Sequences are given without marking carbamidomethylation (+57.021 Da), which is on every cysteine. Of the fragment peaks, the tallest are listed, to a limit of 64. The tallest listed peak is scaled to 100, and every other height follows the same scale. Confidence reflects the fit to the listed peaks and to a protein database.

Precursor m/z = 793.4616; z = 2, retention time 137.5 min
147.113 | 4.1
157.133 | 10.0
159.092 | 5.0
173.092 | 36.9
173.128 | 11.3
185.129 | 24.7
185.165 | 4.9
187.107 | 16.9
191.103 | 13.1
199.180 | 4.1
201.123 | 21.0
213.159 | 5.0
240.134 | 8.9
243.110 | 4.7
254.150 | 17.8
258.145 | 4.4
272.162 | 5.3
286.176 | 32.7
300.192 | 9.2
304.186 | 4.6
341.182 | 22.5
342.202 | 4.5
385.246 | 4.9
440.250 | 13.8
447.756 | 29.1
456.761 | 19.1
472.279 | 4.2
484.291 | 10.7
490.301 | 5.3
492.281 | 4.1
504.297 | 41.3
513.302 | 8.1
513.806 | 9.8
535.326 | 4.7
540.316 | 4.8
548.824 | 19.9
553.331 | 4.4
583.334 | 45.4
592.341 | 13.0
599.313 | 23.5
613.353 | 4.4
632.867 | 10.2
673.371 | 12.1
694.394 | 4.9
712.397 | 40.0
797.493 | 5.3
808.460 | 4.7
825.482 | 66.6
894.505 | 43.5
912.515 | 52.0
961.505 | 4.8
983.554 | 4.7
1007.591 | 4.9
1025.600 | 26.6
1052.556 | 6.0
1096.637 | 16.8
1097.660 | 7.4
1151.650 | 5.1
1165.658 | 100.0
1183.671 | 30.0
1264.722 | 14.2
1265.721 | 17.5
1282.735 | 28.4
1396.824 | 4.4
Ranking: {"KNQLDLISLASVLAT": "99%"}
Modified residues: none
Chemical formula: C70H124N18O23
Calculated monoisotopic mass: 1584.9087 Da
Share of listed intensity explained: 88%
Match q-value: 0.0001
Order taken from the database: K1-L4, A14-T15
Fragment annotation:
- y2, 191.103
- y3, 304.186
- b4, 484.291
- b5, 599.313
- b6, 712.397
- b7, 825.482
- b8, 912.515
- b8^2, 456.761
- b9, 1025.600
- b9^2, 513.302
- b10, 1096.637
- b10^2, 548.824
- b11, 1183.671
- b11^2, 592.341
- b12, 1282.735
- y2-H2O, 173.092
- y3-H2O, 286.176
- y4-H2O, 385.246
- y5-H2O, 472.279
- b6-H2O, 694.394
- b7-NH3, 808.460
- b8-H2O, 894.505
- b8-H2O^2, 447.756
- b9-H2O, 1007.591
- b9-H2O^2, 504.297
- b11-H2O, 1165.658
- b11-H2O^2, 583.334
- b12-H2O, 1264.722
- b12-NH3, 1265.721
- b12-H2O^2, 632.867
- a7, 797.493
- internal-LA-CO, 157.133
- internal-IS-CO, 173.128
- internal-LA, 185.129
- internal-VL-CO, 185.165
- internal-SV, 187.107
- internal-IS, 201.123
- internal-VL, 213.159
- internal-ASV-H2O, 240.134
- internal-NQ, 243.110
- internal-SLA-H2O, 254.150
- internal-ASV, 258.145
- internal-SLA, 272.162
- internal-SVL, 300.192
- internal-LDL, 342.202
- b9^2 iso1, 513.806

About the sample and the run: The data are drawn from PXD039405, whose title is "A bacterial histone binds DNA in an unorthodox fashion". Recorded for this sample: organism: Bdellovibrio bacteriovorus; material: cells; extract: whole cell extract; method: Q Exactive, HCD, 120 min gradient. Digestion was done with trypsin. MS2 fragmentation method: HCD.